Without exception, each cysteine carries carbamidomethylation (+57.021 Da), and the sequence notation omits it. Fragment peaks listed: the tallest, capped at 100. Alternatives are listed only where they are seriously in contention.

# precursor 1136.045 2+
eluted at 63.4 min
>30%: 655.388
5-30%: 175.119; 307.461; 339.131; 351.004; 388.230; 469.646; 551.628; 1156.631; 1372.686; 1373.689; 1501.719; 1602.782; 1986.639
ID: NPSGAELTETDLWSDPAVAAAR
Assignment confidence: highly likely
Not ruled out: -
PTMs: none; Chemical formula: C97H151N27O36; Matched intensity: 78%; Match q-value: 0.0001; Species: Madurella mycetomatis; Residues whose order the peaks leave open: N1-L7, T10-D15, P16-V18
Identified fragments: y1 175.12, b4-NH3 339.13, y4 388.23, y7 655.39, y13 1372.69, y13 isotope 1373.69, y14 1501.72, y15 1602.78

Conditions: Species: Madurella mycetomatis. Experimental condition: strain: MM55; material: mycelia; treatment: iron limitation; time: 7 days; medium: iron-deplete yeast nitrogen base with glucose and glutamine, pH 6.5; extract: SDS lysate, FASP tryptic digest. Proteins were cut into peptides with trypsin. The instrument in this experiment was Q Exactive; ions were fragmented by HCD.